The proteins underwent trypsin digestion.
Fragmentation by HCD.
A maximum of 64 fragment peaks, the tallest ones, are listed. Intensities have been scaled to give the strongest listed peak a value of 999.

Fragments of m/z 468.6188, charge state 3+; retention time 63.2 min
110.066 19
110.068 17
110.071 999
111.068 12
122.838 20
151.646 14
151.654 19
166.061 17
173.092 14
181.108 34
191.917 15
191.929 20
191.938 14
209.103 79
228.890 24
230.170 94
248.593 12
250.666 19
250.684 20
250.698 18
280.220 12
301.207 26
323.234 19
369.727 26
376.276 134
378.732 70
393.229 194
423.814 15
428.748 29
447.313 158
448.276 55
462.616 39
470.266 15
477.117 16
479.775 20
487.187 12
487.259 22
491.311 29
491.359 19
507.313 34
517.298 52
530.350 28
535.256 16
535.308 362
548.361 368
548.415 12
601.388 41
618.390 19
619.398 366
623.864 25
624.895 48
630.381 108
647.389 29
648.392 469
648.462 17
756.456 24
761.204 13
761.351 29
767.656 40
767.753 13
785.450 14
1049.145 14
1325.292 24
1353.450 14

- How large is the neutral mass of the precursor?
  Subtract 1.00728 from the m/z and multiply the result by 3: 1402.835 Da.

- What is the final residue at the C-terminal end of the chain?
  K (lysine).

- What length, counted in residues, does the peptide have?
  9 residues in total.

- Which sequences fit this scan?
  {"[TMT6plex]-AFSIHATAK[TMT6plex]": "secure, 99%"}

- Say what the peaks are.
  110.071 = immonium H; 648.392 = b4; 548.361 = y3; 619.398 = y4; 535.308 = b3; 393.229 = b5++; 447.313 = y2; 376.276 = y1; 630.381 = b4-H2O; 230.170 = cleaved tag; 209.103 = internal HA; 378.732 = y5++; 448.276 = b2; 517.298 = b3-H2O; 601.388 = y4-H2O; 462.616 = p-H2O+++; 181.108 = internal HA-CO; 507.313 = a3; 428.748 = b6++; 530.350 = y3-H2O; 369.727 = y5-H2O++; 301.207 = b1; 756.456 = y5; 470.266 = b7-H2O++; 173.092 = internal AT; 785.450 = b5

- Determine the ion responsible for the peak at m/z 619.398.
  m/z: 619.398 | Ion: y4 | Description: the last 4 residues (ATAK), charge 1+